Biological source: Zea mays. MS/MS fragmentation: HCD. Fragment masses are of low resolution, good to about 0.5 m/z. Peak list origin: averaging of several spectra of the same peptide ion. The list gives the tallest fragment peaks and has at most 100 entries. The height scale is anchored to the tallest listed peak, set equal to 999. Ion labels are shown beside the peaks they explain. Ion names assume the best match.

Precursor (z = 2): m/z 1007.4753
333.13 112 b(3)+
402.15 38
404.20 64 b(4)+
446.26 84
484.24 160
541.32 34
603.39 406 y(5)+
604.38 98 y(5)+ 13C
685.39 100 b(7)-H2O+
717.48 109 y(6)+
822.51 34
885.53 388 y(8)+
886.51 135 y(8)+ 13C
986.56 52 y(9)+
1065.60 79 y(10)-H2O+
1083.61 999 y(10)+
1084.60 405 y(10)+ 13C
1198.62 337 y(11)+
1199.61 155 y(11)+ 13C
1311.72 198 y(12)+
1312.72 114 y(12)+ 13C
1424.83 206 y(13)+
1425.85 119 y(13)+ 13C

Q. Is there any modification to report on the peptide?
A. The answer is yes: carbamidomethylation on C2.

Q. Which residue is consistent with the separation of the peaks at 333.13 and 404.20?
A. A difference of 71.07 is observed; it matches alanine (A), residue mass 71.04.

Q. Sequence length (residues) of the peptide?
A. Residue count: 19.

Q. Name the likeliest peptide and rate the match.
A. GC[Carbamidomethyl]DASVLLDPTPANPETEK
Estimated confidence: 99%
Other candidates: none

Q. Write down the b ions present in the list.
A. b3 and b4.

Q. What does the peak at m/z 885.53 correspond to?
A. m/z 885.53 is due to y(8)+, that is, the last 8 residues (PANPETEK), charge 1+.

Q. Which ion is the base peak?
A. At m/z 1083.61 the ion is y(10)+, which denotes the last 10 residues (PTPANPETEK), charge 1+.

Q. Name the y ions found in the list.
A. y5, y6, y8, y9, y10, y11, y12 and y13.